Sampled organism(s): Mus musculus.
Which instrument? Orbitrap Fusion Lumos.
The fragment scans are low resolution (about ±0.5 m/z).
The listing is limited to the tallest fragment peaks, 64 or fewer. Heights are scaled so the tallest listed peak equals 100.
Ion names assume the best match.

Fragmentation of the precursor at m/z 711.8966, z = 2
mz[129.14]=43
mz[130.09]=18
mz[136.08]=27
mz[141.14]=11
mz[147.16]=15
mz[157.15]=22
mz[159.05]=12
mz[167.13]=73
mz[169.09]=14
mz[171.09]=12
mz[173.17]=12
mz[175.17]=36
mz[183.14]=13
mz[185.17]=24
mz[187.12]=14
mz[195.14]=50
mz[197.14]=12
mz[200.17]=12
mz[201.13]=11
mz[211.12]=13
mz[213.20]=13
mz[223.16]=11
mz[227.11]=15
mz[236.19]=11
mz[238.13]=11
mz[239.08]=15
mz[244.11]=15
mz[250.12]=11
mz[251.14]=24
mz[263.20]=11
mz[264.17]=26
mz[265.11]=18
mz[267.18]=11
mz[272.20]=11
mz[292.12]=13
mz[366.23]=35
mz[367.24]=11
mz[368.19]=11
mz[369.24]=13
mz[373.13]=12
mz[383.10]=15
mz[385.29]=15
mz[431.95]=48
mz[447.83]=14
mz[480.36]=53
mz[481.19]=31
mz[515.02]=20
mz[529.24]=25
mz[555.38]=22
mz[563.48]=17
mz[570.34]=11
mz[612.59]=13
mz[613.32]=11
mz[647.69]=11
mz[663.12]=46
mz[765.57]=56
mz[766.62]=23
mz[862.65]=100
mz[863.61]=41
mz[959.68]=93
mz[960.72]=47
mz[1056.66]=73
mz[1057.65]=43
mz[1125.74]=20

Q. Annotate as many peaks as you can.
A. 175.17 y1 | 385.29 y3 | 555.38 y5 | 765.57 y7 | 862.65 y8 | 431.95 y8++ | 959.68 y9 | 612.59 y11++ | 200.17 b2 | 157.15 y1-H2O | 515.02 y10-H3PO4++ | 1125.74 y11-H3PO4 | 183.14 b2-NH3 | 366.23 b4-H3PO4 | 480.36 y4-H2O or y9++ | 663.12 precursor-H3PO4++ | 367.24 b4-H3PO4 13C | 766.62 y7 13C | 863.61 y8 13C | 960.72 y9 13C

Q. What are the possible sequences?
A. KAPS(+79.97)PPPLGLPLR
Probability correct: 99%

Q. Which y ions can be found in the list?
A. y1, y3, y5, y7, y8, y9 and y11.

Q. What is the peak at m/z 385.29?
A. m/z 385.29 is due to y3, that is, the last 3 residues (PLR), charge 1+.